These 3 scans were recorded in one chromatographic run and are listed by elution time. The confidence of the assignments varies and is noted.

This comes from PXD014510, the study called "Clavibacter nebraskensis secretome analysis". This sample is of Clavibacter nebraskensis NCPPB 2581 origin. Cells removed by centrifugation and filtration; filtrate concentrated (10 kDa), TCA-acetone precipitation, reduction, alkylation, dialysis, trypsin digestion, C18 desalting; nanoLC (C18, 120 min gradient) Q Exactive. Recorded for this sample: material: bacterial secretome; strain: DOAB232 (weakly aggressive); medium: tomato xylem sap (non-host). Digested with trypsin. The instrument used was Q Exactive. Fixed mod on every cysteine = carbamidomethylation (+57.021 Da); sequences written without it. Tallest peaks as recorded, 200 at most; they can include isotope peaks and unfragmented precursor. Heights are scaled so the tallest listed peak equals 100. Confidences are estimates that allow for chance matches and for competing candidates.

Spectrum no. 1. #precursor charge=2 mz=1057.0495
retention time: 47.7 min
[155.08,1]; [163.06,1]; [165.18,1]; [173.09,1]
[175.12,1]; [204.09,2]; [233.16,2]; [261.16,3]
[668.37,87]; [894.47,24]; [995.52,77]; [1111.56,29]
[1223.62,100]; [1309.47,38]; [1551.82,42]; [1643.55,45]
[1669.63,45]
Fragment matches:
155.08	AT-H2O internal
173.09	AT internal
175.12	y1
233.16	a2
261.16	b2
668.37	y6
894.47	y8
995.52	y9
1223.62	y11
1551.82	y15
Call: LFEATAGTVIDTPEPPAIDR
Confidence: 0.90
Modifications: none; Bond coverage: 7 of 19; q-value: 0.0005

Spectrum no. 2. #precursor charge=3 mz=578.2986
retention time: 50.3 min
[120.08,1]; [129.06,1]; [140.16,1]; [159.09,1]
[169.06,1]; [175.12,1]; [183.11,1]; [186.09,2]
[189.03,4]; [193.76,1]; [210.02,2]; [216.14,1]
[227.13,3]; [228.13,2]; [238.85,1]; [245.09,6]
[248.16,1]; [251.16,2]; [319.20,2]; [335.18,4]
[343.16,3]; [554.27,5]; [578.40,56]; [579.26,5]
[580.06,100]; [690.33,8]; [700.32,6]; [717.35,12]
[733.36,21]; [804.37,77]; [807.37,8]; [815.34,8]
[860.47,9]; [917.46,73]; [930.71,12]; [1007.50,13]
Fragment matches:
120.08	Imm-F
175.12	y1
228.13	NL internal
343.16	b3
690.33	y5
700.32	b6-NH3
717.35	b6
804.37	y6
917.46	y7
Call: LDNLNFVINCNLQR
Confidence: 0.90
Modifications: only the fixed ones; Bond coverage: 6 of 13; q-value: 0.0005

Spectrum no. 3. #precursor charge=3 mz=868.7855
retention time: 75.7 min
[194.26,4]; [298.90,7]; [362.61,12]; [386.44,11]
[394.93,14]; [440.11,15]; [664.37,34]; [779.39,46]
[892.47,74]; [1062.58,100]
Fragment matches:
664.37	y6
779.39	y7
892.47	y8
1062.58	y10
Call: VATPVFDGALEEEIAGLLDSTTVTR
Confidence: 0.60